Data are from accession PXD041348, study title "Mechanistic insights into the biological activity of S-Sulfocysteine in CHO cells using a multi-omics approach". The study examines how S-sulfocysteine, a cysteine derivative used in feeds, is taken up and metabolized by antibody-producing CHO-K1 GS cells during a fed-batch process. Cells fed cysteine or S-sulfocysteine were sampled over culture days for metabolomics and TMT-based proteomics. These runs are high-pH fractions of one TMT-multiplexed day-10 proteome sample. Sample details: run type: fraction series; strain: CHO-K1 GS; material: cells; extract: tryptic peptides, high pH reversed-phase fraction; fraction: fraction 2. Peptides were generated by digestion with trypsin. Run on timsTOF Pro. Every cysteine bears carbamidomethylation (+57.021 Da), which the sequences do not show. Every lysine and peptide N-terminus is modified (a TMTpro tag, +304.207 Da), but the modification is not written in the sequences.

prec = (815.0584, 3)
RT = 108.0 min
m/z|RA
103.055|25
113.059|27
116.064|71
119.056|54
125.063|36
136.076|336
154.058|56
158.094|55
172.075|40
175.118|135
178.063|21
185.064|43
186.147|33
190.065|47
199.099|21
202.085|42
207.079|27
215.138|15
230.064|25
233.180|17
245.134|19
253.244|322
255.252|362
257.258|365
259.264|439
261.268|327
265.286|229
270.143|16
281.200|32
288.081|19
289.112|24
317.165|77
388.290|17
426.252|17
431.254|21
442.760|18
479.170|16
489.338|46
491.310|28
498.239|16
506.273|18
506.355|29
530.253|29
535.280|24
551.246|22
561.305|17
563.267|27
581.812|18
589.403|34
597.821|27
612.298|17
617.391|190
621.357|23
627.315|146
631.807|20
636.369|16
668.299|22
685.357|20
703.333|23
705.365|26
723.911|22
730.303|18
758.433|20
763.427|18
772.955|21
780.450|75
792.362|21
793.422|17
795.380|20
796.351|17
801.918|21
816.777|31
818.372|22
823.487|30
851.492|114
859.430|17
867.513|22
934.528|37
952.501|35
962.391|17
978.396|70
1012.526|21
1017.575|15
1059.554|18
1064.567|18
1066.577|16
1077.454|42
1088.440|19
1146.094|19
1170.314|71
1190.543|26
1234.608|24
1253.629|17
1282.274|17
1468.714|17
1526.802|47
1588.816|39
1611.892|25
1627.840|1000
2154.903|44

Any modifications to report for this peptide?
No modifications to list.

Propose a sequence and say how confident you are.
ALQYACGNALVCDNVEDAR, probability 0.99

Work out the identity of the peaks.
136.076 immonium Y | 617.391 b3 | 175.118 y1 | 851.492 b5 | 780.450 b4 | 978.396 y8 | 158.094 y1-NH3 | 489.338 b2 | 1077.454 y9 | 589.403 a3 | 1190.543 y10 | 703.333 y6 | 818.372 y7 | 763.427 b4-NH3 | 1253.629 b9